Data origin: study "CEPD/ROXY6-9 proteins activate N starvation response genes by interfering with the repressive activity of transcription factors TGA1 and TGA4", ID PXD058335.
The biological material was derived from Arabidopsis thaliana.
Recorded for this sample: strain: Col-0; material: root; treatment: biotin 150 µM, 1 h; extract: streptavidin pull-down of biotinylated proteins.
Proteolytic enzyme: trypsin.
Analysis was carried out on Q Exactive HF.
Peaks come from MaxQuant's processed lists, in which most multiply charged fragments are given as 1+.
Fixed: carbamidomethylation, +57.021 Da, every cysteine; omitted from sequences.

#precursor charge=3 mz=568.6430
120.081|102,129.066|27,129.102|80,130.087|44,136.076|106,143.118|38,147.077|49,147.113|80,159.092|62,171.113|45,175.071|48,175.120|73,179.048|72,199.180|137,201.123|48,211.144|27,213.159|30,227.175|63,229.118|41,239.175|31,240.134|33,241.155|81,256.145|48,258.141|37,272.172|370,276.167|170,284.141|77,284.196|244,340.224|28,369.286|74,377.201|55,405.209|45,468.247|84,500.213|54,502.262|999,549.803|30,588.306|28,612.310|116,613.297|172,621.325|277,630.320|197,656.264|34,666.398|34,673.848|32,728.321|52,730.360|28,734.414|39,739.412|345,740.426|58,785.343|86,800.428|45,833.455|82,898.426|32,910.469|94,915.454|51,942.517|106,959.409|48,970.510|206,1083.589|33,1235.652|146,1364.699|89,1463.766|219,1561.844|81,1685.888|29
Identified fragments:
621.325	y5
1463.766	y13
970.510	b9
1235.652	y11
942.517	a9
120.081	imm(F)
910.469	y8-H2O
1364.699	y12
833.455	b8
241.155	b2
147.113	y1
129.102	y1-H2O
377.201	y3
130.087	y1-NH3
734.414	y6
258.141	y2-H2O
1083.589	b10
673.848	y12-H2O++
213.159	a2
549.803	y10++
340.224	b3
588.306	b5-H2O
Putative peptide: [Formyl]-LVVEHGLGHLPFTEK, probability 0.85
Calculated mass: 1702.9043 Da | Mass error: +1.7 ppm | Share of listed intensity explained: 30% | Backbone bonds with an ion: 9 of 14 | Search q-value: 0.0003 | Order not shown by the fragments: L1-V2, G6-G8, P11-F12, T13-E14